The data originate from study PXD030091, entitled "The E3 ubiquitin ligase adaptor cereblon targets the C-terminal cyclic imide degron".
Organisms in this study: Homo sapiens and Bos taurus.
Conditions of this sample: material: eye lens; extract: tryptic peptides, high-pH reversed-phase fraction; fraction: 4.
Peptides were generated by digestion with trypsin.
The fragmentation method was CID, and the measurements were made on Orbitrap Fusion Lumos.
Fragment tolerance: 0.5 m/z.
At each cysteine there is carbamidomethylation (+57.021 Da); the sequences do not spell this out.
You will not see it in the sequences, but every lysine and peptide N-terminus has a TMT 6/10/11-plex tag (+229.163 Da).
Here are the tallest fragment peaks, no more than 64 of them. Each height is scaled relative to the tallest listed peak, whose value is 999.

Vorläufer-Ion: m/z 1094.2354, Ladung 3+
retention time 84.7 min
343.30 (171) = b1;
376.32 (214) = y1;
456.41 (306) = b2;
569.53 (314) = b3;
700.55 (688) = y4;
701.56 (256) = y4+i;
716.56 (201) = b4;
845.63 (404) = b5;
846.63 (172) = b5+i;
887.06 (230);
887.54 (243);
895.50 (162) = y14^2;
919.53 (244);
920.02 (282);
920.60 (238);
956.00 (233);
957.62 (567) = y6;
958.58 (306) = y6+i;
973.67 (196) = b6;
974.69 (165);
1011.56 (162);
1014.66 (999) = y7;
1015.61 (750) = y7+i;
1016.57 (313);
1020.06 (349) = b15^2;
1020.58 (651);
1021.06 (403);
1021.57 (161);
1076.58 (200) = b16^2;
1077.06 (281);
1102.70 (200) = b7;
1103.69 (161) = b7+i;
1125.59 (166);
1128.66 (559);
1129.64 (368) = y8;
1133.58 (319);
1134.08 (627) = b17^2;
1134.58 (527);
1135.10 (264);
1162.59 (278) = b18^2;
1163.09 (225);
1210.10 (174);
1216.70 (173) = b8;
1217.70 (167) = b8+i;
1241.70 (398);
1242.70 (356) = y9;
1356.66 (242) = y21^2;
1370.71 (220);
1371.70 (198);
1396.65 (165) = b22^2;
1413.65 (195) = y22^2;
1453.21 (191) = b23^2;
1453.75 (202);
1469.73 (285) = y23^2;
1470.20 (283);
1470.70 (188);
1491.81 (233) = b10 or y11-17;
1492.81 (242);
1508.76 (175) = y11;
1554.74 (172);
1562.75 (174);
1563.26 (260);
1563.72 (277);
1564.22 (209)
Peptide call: IIIFEQENFQGHSHELN(+0.98)GPCPNLK, probability 85%
Mass error: +2.8 ppm
Matched intensity: 54%
Backbone bonds with an ion: 17 of 23
Observed mass: 3279.684 Da
Order not fixed by the main ion series: F9-Q10, G11-S13, H14-E15, P19-C20, P21-N22